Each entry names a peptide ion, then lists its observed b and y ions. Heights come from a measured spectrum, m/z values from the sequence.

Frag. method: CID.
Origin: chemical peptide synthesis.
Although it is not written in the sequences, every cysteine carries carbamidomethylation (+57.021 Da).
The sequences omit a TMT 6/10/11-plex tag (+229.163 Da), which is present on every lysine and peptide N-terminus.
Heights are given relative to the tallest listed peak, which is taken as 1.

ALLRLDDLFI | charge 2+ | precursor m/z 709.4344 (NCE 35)
<mz>279.170</mz><i>0.02</i> y2,
<mz>301.207</mz><i>0.03</i> b1,
<mz>414.291</mz><i>0.03</i> b2,
<mz>456.297</mz><i>0.38</i> b6^2+,
<mz>513.811</mz><i>1.00</i> b7^2+,
<mz>527.375</mz><i>0.03</i> b3,
<mz>570.353</mz><i>0.20</i> b8^2+,
<mz>643.887</mz><i>0.55</i> b9^2+,
<mz>683.477</mz><i>0.02</i> b4,
<mz>891.493</mz><i>0.02</i> y7,
<mz>1004.578</mz><i>0.03</i> y8,
<mz>1026.615</mz><i>0.03</i> b7,
<mz>1117.662</mz><i>0.03</i> y9,
<mz>1139.699</mz><i>0.05</i> b8,
<mz>1286.767</mz><i>0.01</i> b9

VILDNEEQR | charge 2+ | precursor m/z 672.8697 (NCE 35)
<mz>303.178</mz><i>0.73</i> y2,
<mz>329.239</mz><i>0.68</i> b1,
<mz>338.156</mz><i>0.01</i> y5^2+,
<mz>432.220</mz><i>0.31</i> y3,
<mz>442.323</mz><i>0.65</i> b2,
<mz>555.407</mz><i>0.51</i> b3,
<mz>561.263</mz><i>0.04</i> y4,
<mz>675.306</mz><i>0.11</i> y5,
<mz>784.477</mz><i>0.16</i> b5,
<mz>790.333</mz><i>0.24</i> y6,
<mz>903.417</mz><i>0.40</i> y7,
<mz>913.519</mz><i>0.53</i> b6,
<mz>1016.501</mz><i>0.81</i> y8,
<mz>1042.562</mz><i>1.00</i> b7,
<mz>1170.620</mz><i>0.20</i> b8

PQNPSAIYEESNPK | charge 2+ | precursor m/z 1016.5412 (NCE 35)
<mz>376.276</mz><i>0.13</i> y1,
<mz>455.282</mz><i>0.23</i> b2,
<mz>473.328</mz><i>1.00</i> y2,
<mz>569.324</mz><i>0.56</i> b3,
<mz>587.371</mz><i>0.09</i> y3,
<mz>666.377</mz><i>0.06</i> b4,
<mz>674.403</mz><i>0.31</i> y4,
<mz>683.856</mz><i>0.02</i> y10^2+,
<mz>753.409</mz><i>0.12</i> b5,
<mz>803.446</mz><i>0.23</i> y5,
<mz>824.446</mz><i>0.40</i> b6,
<mz>932.489</mz><i>0.16</i> y6,
<mz>937.530</mz><i>0.66</i> b7,
<mz>1095.552</mz><i>0.46</i> y7,
<mz>1100.594</mz><i>0.21</i> b8,
<mz>1208.636</mz><i>0.18</i> y8,
<mz>1229.636</mz><i>0.28</i> b9,
<mz>1279.673</mz><i>0.13</i> y9,
<mz>1358.679</mz><i>0.30</i> b10,
<mz>1366.705</mz><i>0.07</i> y10,
<mz>1445.711</mz><i>0.23</i> b11,
<mz>1463.758</mz><i>0.60</i> y11,
<mz>1559.754</mz><i>0.71</i> b12,
<mz>1577.801</mz><i>0.11</i> y12,
<mz>1656.807</mz><i>0.03</i> b13,
<mz>1705.859</mz><i>0.01</i> y13